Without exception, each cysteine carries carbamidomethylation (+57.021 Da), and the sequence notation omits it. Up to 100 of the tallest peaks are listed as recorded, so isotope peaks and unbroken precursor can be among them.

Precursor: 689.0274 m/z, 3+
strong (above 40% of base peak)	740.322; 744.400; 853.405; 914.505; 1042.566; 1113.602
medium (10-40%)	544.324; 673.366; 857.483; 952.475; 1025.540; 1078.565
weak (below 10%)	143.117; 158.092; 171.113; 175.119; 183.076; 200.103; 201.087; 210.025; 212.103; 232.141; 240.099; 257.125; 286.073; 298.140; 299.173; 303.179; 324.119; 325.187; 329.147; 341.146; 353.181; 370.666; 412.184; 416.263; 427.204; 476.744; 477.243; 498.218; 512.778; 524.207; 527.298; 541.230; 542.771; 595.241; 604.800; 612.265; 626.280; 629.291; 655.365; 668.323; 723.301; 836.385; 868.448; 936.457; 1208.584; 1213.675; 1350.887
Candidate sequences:
* NPEAEAQLVAQGIAEQLAGR (prob. 0.99)
Formula: C87H145N27O31
Calculated monoisotopic mass: 2064.0600 Da
Mass error: +0.2 ppm
Share of listed intensity explained: 89%
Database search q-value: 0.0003
From protein: Small ribosomal subunit protein uS3 (rpsC, A0AAI8ZK66)
Species: Clavibacter nebraskensis
Precursor neutral mass: 2064.060 Da
Matched peaks:
internal VA-CO: 143.12
y1-NH3: 158.09
internal VA: 171.11
y1: 175.12
internal EA-H2O: 183.08
internal AQ: 200.10
internal EA: 201.09
b2: 212.10
y2: 232.14
internal AQG: 257.13
internal PEA: 298.14
internal VAQ: 299.17
y3: 303.18
b3-NH3: 324.12
internal EAQ: 329.15
b3: 341.15
b4: 412.18
y4: 416.26
internal PEAEA: 498.22
y10-H2O^2: 512.78
y5-NH3: 527.30
b5: 541.23
y5: 544.32
b6-NH3: 595.24
b6: 612.27
internal PEAEAQ: 626.28
y6: 673.37
b7-NH3: 723.30
b7: 740.32
y7: 744.40
b8-NH3: 836.39
b8: 853.41
y8: 857.48
y9: 914.51
b9: 952.48
y10-NH3: 1025.54
y10: 1042.57
y11: 1113.60
b12: 1208.58

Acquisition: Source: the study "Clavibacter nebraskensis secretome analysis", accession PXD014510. Sampled organism(s): Clavibacter nebraskensis NCPPB 2581. Sample conditions: material: bacterial secretome; strain: DOAB232 (weakly aggressive); medium: tomato xylem sap (non-host). The proteins had been digested by trypsin. The instrument used was Q Exactive.